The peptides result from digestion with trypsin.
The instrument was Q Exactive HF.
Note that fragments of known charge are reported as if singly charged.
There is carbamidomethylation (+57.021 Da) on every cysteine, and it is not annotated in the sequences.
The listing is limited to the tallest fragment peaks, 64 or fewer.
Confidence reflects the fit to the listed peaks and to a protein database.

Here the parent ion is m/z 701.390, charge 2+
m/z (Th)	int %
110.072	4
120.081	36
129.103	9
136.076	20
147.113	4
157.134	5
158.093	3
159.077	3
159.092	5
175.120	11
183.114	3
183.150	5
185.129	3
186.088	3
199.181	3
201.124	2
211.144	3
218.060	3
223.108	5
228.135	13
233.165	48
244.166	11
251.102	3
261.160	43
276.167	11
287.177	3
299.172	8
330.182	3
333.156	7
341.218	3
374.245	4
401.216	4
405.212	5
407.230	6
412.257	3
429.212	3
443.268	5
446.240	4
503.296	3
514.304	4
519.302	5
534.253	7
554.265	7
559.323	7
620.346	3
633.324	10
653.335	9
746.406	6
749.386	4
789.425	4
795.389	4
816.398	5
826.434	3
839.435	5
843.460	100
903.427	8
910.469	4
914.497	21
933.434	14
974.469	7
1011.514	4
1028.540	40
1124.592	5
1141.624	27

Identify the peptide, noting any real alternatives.
FLLNAPIVEETR (99%)

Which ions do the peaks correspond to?
120.081 -> immonium F, 158.093 -> y1-NH3, 175.120 -> y1, 183.150 -> internal-PI-CO, 186.088 -> internal-NA, 211.144 -> internal-PI, 228.135 -> internal-LN, 233.165 -> a2, 261.160 -> b2, 276.167 -> y2, 299.172 -> internal-LNA, 341.218 -> internal-LLN, 374.245 -> b3, 405.212 -> y3, 412.257 -> internal-LLNA, 534.253 -> y4, 559.323 -> b5, 633.324 -> y5, 746.406 -> y6, 826.434 -> y7-NH3, 843.460 -> y7, 914.497 -> y8, 1011.514 -> y9-NH3, 1028.540 -> y9, 1124.592 -> y10-NH3, 1141.624 -> y10

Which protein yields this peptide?
Adenosine deaminase domain-containing protein (SMACR_07113, A0A8S8ZWW9), residues 220 to 231.

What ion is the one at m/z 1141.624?
At m/z 1141.624: y10, corresponding to the last 10 residues (LNAPIVEETR), charge 1+.

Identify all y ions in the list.
y1, y2, y3, y4, y5, y6, y7, y8, y9 and y10.

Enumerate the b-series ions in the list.
b2, b3 and b5.